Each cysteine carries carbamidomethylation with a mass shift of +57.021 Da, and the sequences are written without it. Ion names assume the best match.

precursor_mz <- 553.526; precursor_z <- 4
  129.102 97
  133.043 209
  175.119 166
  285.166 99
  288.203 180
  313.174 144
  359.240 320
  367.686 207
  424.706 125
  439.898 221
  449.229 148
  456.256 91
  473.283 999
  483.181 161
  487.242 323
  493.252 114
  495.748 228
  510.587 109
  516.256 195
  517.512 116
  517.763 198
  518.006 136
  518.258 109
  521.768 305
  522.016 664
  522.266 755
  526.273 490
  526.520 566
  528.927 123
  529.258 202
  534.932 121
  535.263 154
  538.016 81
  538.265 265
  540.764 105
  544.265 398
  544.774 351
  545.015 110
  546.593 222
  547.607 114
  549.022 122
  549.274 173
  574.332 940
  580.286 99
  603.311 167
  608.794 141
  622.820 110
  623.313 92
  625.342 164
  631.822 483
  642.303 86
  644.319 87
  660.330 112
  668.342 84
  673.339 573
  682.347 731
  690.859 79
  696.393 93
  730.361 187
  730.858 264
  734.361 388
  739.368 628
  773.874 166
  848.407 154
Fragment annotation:
y1: 175.12
y2: 288.20
y3: 359.24
y4: 473.28
y5: 574.33
y6: 734.36
y6++: 367.69
y7: 848.41
y7++: 424.71
b2: 285.17
b5: 696.39
b12++: 603.31
b13++: 631.82
b14++: 682.35
b15++: 739.37
b15+++: 493.25
b16+++: 546.59
y4-NH3: 456.26
b13-H2O++: 622.82
b13-NH3++: 623.31
b14-H2O++: 673.34
b15-H2O++: 730.36
b15-NH3++: 730.86
precursor-H2O++++: 549.02
precursor-NH3++++: 549.27
C(cam) immonium: 133.04
Interpretation: QRPWKPGPGGGSGTNCTNALR
Confidence in the match: 0.99
Formula: C92H147N33O29S; Theoretical neutral mass: 2210.0763 Da; Explained intensity: 49%; Observed mass: 2210.075 Da

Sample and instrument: The technique used to fragment the peptides was HCD. Origin: chemical peptide synthesis.